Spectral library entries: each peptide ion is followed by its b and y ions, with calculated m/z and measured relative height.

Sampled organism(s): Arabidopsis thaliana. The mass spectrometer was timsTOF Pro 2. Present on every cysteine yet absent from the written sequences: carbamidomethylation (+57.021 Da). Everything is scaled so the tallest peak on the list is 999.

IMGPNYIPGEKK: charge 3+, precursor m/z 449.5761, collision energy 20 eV
279.666 554 y5^2
399.206 514 b4
523.287 561 y9^2
551.798 492 y10^2
558.325 771 y5
617.318 576 y11^2
676.312 999 b6
789.396 268 b7
834.472 420 y7
948.515 33 y8

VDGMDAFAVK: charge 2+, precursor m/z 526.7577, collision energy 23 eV
464.287 585 y4
650.351 666 y6
781.391 763 y7
838.413 374 y8
906.403 325 b9
953.440 999 y9

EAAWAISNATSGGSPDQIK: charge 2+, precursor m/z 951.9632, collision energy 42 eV
260.197 596 y2
272.124 708 b3
388.255 284 y3
458.203 999 b4
529.241 66 b5
600.335 576 y5
642.325 635 b6
687.367 701 y6
729.357 834 b7
744.389 390 y7
801.410 370 y8
843.400 251 b8
888.442 443 y9
914.437 827 b9
989.490 251 y10
1060.527 490 y11
1102.516 542 b11
1174.570 60 y12
1261.602 854 y13
1374.686 271 y14
1445.723 351 y15

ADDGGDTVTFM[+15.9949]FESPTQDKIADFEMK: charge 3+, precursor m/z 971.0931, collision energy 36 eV
531.168 387 b6
554.264 583 y4
632.216 583 b7
711.850 543 y12^2
731.284 525 b8
755.366 728 y13^2
819.888 410 y14^2
853.412 537 y7
893.422 421 y15^2
1040.474 341 y17^2
1090.998 757 y18^2
1140.532 693 y19^2
1191.056 999 y20^2
1248.569 519 y21^2

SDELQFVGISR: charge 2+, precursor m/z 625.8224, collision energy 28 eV
432.257 999 y4
445.193 595 b4
531.325 681 y5
573.251 433 b5
720.320 271 b6
806.452 468 y7
819.388 329 b7
919.536 606 y8

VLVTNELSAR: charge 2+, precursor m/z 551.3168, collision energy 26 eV
333.188 506 y3
413.276 850 b4
446.272 999 y4
575.315 519 y5
656.361 279 b6
689.358 454 y6
790.405 811 y7
889.474 675 y8
1002.558 344 y9

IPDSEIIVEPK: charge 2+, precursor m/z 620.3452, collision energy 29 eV
542.246 462 b5
585.361 999 y5
655.330 768 b6
698.445 834 y6
768.414 644 b7
867.482 677 b8
996.525 363 b9
1029.546 462 y9
1126.599 206 y10

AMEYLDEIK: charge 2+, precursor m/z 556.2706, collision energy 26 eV
389.239 859 y3
495.191 601 b4
504.266 835 y4
617.350 429 y5
780.414 999 y6
909.456 757 y7